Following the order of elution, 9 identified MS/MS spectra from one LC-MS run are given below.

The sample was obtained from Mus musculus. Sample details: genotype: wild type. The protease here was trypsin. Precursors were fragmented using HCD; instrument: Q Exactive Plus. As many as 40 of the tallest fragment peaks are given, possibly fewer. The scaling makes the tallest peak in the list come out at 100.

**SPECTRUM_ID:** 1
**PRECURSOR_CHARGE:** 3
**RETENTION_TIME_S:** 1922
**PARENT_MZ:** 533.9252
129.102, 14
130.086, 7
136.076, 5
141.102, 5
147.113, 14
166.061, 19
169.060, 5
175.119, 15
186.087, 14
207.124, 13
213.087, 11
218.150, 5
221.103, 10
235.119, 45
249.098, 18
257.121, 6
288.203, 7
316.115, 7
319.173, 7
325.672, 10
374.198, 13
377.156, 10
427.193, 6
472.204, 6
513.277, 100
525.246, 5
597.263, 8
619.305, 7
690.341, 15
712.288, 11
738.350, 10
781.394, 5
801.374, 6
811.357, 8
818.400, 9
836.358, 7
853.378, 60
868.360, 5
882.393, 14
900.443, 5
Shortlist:
  DRHSELDPHPSGPR (0.90)
Molecular formula: C66H102N24O23
Monoisotopic mass: 1598.7550 Da
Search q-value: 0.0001
Protein match: Syntaphilin (Snph, Q80U23)
Residues: 344-357
Fragment annotation: 175.119 -> y1 | 207.124 -> internal PH-CO | 213.087 -> internal DP | 235.119 -> internal PH | 325.672 -> y6++ | 374.198 -> y7++ | 427.193 -> b7++ | 513.277 -> y5 | 738.350 -> b6 | 836.358 -> b7-NH3 | 853.378 -> b7

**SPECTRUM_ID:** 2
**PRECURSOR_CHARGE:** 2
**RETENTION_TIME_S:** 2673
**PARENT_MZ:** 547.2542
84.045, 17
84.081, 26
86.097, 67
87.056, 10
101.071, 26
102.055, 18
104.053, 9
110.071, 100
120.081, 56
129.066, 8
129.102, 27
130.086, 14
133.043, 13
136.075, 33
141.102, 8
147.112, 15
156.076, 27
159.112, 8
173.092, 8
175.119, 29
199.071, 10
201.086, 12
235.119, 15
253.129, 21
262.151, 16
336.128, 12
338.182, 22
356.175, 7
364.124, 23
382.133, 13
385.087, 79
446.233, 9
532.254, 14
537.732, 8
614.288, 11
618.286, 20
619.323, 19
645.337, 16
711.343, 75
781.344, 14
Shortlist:
  ESTMIC(cam)AGPK (0.90)
Molecular formula: C44H76N12O16S2
Monoisotopic mass: 1092.4944 Da
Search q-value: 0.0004
Protein match: Leucine-rich repeat transmembrane neuronal protein 4 (Lrrtm4, Q80XG9)
Residues: 334-343
Fragment annotation: 84.045 -> imm. E-H2O | 84.081 -> imm. K-NH3 | 86.097 -> imm. L/I | 102.055 -> a1 | 104.053 -> imm. M | 129.102 -> y1-H2O | 130.086 -> y1-NH3 | 133.043 -> imm. C(cam) | 147.112 -> y1 | 199.071 -> b2-H2O | 532.254 -> y5 | 645.337 -> y6

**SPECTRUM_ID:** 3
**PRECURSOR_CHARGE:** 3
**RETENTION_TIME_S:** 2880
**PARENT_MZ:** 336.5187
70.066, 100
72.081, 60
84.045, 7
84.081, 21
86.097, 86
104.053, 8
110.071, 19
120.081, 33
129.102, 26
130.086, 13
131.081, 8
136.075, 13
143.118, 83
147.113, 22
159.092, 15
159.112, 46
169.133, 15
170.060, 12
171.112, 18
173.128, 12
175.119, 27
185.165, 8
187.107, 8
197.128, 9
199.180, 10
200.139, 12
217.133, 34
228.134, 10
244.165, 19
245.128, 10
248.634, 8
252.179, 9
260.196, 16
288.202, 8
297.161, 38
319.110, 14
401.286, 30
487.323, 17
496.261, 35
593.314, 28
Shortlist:
  AVPFPPSHR (0.98)
Molecular formula: C47H70N14O11
Monoisotopic mass: 1006.5348 Da
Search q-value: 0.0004
Protein match: Protein phosphatase 3 catalytic subunit alpha (Ppp3ca, P63328)
Residues: 20-28
Fragment annotation: 70.066 -> imm. P | 72.081 -> imm. V | 110.071 -> imm. H | 120.081 -> imm. F | 143.118 -> a2 | 169.133 -> internal VP-CO | 171.112 -> b2 | 175.119 -> y1 | 197.128 -> internal VP | 217.133 -> internal PF-CO | 245.128 -> internal PF | 248.634 -> y4++ | 297.161 -> y5++ | 496.261 -> y4 | 593.314 -> y5

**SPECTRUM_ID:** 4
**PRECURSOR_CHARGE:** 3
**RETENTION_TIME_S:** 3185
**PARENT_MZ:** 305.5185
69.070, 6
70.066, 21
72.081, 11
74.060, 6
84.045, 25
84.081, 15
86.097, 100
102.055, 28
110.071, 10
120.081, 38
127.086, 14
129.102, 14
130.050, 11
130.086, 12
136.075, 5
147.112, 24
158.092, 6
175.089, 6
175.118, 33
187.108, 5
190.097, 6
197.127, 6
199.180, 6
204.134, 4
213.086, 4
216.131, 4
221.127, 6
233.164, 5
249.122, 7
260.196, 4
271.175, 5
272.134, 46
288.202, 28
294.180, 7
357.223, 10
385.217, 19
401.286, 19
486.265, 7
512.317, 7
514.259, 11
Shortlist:
  RDLEIIR (0.98)
Molecular formula: C39H71N13O12
Monoisotopic mass: 913.5345 Da
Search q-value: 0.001
Fragment annotation: 84.045 -> imm. E-H2O | 86.097 -> imm. L/I | 102.055 -> imm. E | 158.092 -> y1-NH3 | 175.118 -> y1 | 249.122 -> b4-NH3++ | 271.175 -> y2-NH3 | 272.134 -> b2 | 288.202 -> y2 | 357.223 -> a3 | 385.217 -> b3 | 401.286 -> y3 | 486.265 -> a4 | 512.317 -> y4-H2O | 514.259 -> b4

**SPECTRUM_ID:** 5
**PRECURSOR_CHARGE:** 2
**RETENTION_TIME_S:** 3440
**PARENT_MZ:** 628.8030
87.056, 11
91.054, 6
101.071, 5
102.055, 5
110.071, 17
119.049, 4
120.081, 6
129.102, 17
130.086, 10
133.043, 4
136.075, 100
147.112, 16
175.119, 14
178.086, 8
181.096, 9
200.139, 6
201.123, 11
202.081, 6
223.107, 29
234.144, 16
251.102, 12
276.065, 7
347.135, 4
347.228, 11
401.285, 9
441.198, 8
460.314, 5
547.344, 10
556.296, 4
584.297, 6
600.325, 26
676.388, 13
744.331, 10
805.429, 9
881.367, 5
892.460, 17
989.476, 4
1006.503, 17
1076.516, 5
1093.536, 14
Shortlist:
  YSNSEESLLSK (0.99)
Molecular formula: C53H85N13O22
Monoisotopic mass: 1255.5932 Da
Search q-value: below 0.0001
Protein match: Phosphatidylinositol 4-kinase alpha (Pi4ka, E9Q3L2)
Residues: 200-210
Fragment annotation: 87.056 -> imm. N | 102.055 -> imm. E | 129.102 -> y1-H2O | 130.086 -> y1-NH3 | 136.075 -> imm. Y | 147.112 -> y1 | 201.123 -> internal SL | 202.081 -> internal SN | 223.107 -> a2 | 234.144 -> y2 | 251.102 -> b2 | 347.135 -> b3-H2O | 347.228 -> y3 | 460.314 -> y4 | 547.344 -> y5 | 676.388 -> y6 | 805.429 -> y7 | 892.460 -> y8 | 989.476 -> y9-NH3 | 1006.503 -> y9 | 1076.516 -> y10-NH3 | 1093.536 -> y10

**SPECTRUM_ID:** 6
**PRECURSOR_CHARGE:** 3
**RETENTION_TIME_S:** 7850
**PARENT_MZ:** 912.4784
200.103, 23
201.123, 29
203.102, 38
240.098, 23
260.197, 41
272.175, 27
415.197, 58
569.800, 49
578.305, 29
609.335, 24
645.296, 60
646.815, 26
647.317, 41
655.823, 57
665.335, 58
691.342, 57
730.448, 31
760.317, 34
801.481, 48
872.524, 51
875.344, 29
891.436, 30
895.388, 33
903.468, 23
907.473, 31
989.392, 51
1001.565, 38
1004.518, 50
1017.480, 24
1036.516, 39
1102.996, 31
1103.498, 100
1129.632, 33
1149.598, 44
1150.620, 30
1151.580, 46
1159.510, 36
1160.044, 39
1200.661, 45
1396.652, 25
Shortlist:
  AAGHQLSPELFQQQAQEAAATQLGLK (0.99)
Molecular formula: C119H191N35O39
Monoisotopic mass: 2734.4038 Da
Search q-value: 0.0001
Protein match: Protoporphyrinogen oxidase (Ppox, P51175)
Residues: 379-404
Fragment annotation: 200.103 -> b3 | 260.197 -> y2 | 578.305 -> b6 | 647.317 -> b7-H2O | 665.335 -> b7 | 730.448 -> y7 | 801.481 -> y8 | 872.524 -> y9 | 891.436 -> b9 | 1001.565 -> y10 | 1004.518 -> b10 | 1129.632 -> y11 | 1151.580 -> b11 | 1200.661 -> y12

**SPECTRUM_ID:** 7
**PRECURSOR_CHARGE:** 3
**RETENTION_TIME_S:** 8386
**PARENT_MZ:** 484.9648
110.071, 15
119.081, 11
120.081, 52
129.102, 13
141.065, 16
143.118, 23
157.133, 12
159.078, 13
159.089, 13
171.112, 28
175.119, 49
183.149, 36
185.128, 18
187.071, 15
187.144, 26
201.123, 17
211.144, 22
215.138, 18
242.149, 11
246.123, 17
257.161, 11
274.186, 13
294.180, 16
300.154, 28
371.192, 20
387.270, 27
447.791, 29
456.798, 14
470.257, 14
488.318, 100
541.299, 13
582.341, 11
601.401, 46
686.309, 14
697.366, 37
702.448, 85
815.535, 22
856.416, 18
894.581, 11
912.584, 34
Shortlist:
  ADIAVAPLTITLVR (0.99)
Molecular formula: C66H117N17O19
Monoisotopic mass: 1451.8712 Da
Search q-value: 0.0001
Protein match: Glutamate receptor 3 (Gria3, Q9Z2W9)
Residues: 496-509
Fragment annotation: 143.118 -> internal AV-CO | 157.133 -> internal IA-CO | 159.078 -> a2 | 171.112 -> internal AV | 175.119 -> y1 | 183.149 -> internal PL-CO | 185.128 -> internal IA | 187.071 -> b2 | 187.144 -> internal LT-CO | 211.144 -> internal PL | 215.138 -> internal LT | 242.149 -> internal AVA | 257.161 -> y2-NH3 | 274.186 -> y2 | 300.154 -> b3 | 371.192 -> b4 | 387.270 -> y3 | 447.791 -> y8-H2O++ | 456.798 -> y8++ | 470.257 -> b5 | 488.318 -> y4 | 541.299 -> b6 | 601.401 -> y5 | 702.448 -> y6 | 815.535 -> y7 | 894.581 -> y8-H2O | 912.584 -> y8

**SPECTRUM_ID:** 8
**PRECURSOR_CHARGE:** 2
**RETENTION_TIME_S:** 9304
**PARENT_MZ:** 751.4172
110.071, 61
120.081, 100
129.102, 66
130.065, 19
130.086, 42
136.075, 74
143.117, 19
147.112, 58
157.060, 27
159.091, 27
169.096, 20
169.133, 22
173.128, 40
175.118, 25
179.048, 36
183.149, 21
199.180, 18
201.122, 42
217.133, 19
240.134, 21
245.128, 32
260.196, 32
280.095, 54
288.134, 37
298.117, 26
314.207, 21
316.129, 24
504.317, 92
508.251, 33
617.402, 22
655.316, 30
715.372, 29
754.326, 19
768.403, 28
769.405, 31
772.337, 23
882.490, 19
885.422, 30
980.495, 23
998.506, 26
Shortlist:
  EWFTAHIIPFLK (0.99)
Molecular formula: C76H108N16O16
Monoisotopic mass: 1500.8129 Da
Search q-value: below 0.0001
Protein match: Palmitoyl-protein thioesterase 1 (Ppt1, O88531)
Residues: 295-306
Fragment annotation: 110.071 -> imm. H | 120.081 -> imm. F | 129.102 -> y1-H2O | 130.086 -> y1-NH3 | 147.112 -> y1 | 159.091 -> imm. W | 217.133 -> internal PF-CO | 245.128 -> internal PF | 260.196 -> y2 | 288.134 -> a2 | 298.117 -> b2-H2O | 316.129 -> b2 | 504.317 -> y4 | 617.402 -> y5 | 754.326 -> b6-H2O | 772.337 -> b6 | 885.422 -> b7 | 980.495 -> b8-H2O | 998.506 -> b8

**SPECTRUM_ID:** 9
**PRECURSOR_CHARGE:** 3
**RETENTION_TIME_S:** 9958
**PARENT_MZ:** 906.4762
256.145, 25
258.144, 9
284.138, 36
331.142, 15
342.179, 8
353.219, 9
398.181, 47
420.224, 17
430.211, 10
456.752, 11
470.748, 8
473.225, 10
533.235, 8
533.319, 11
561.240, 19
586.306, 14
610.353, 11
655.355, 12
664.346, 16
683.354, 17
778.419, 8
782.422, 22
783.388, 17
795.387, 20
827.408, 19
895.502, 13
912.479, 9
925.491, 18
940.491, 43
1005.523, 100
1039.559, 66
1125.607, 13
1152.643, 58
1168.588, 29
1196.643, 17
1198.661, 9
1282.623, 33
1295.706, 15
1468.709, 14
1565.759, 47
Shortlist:
  KEPVGVC(cam)GIVIPWNYPLMMLSWK (0.99)
Molecular formula: C128H197N29O30S3
Monoisotopic mass: 2716.3943 Da
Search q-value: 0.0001
Protein match: Cytosolic 10-formyltetrahydrofolate dehydrogenase (Aldh1l1, Q8R0Y6)
Residues: 561-583
Fragment annotation: 256.145 -> b5++ | 258.144 -> b2 | 284.138 -> internal PW | 331.142 -> internal C(cam)GI | 353.219 -> internal PVGV | 398.181 -> internal PWN | 420.224 -> y3 | 430.211 -> internal VC(cam)GI | 470.748 -> b9++ | 473.225 -> internal PLMM | 561.240 -> internal PWNY | 586.306 -> internal PLMML | 610.353 -> b6 | 664.346 -> y5 | 783.388 -> y12++ | 795.387 -> y6 | 827.408 -> b8 | 940.491 -> b9 | 1005.523 -> y8 | 1039.559 -> b10 | 1152.643 -> b11 | 1168.588 -> y9 | 1282.623 -> y10 | 1468.709 -> y11 | 1565.759 -> y12